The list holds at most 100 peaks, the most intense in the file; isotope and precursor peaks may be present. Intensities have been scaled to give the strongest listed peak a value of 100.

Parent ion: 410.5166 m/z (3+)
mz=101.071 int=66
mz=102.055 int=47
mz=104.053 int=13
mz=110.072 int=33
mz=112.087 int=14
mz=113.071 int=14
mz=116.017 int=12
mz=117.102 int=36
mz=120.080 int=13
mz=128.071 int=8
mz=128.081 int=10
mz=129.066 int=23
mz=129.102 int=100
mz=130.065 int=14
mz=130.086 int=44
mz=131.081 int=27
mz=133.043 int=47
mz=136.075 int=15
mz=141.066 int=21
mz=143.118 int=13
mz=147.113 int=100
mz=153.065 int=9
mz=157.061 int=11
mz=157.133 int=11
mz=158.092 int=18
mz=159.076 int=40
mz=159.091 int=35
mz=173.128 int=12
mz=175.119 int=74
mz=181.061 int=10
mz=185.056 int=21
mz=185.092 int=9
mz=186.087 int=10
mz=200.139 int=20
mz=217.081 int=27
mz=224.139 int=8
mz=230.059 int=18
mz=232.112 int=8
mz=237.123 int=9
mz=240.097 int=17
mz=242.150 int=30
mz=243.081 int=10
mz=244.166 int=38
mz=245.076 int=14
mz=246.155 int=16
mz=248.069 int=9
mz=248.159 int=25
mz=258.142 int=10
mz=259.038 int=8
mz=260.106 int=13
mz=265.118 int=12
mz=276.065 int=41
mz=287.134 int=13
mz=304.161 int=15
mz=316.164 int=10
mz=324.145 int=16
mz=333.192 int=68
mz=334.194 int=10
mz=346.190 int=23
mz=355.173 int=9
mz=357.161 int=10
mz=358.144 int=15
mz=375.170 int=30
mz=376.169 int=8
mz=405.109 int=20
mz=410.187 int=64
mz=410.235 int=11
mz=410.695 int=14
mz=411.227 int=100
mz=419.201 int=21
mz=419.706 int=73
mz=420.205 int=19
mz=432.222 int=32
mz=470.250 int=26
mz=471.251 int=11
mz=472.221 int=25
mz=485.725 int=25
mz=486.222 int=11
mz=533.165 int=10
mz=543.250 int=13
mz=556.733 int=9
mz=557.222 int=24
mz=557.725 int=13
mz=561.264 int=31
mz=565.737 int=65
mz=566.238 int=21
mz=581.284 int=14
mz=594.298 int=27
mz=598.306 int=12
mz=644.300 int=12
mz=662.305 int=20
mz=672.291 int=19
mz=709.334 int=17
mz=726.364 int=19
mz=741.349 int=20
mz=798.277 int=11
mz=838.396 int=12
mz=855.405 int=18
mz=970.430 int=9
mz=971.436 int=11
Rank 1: VC[+57.0215]DEQQHWK (99%)
Modifications: carbamidomethylation on C2; Calculated monoisotopic mass: 1228.5295 Da; Share of listed intensity explained: 41%; Cleavages seen: 8 of 8; From protein: Clathrin heavy chain (AXG93_2402s1260, A0A176VTJ1); Location: 1365-1373; Protein's organism: Marchantia polymorpha; Neutral mass: 1228.528 Da
Fragment matches: y1 (147.113), y2 (333.192), y3 (470.250), y4 (598.306), y5 (726.364), y6 (855.405), y7 (970.430), y7^2+ (485.725), y8^2+ (565.737), b2 (260.106), y1-H2O (129.102), y1-NH3 (130.086), y2-NH3 (316.164), y4-NH3 (581.284), y5-NH3 (709.334), y5-NH3^2+ (355.173), y6-NH3 (838.396), y6-H2O^2+ (419.201), y8-H2O^2+ (556.733), y8-NH3^2+ (557.222), a2 (232.112), internal C[+57.0215]DE (405.109), internal C[+57.0215]DEQ (533.165), Q immonium (101.071), E immonium (102.055), H immonium (110.072), C(cam) immonium (133.043), W immonium (159.091), y2 isotope (334.194), y3 isotope (471.251), y7^2+ isotope (486.222), y8-NH3^2+ isotope (557.725), y8^2+ isotope (566.238), y7 isotope (971.436)

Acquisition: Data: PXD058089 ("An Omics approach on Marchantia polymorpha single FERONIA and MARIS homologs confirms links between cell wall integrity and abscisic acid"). The origin of the sample is Marchantia polymorpha. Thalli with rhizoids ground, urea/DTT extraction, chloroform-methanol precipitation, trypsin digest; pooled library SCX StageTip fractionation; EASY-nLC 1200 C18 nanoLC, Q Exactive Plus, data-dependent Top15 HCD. Recorded for this sample: run type: fraction series; material: thallus with rhizoids; pooled conditions: Tak-1, Tak-2, Mpfer-1, Mpmri-1; extract: strong cation exchange fractionation; fraction: SCX fraction 7. Enzyme: trypsin. Fragmentation was carried out by HCD, with Q Exactive Plus as the instrument.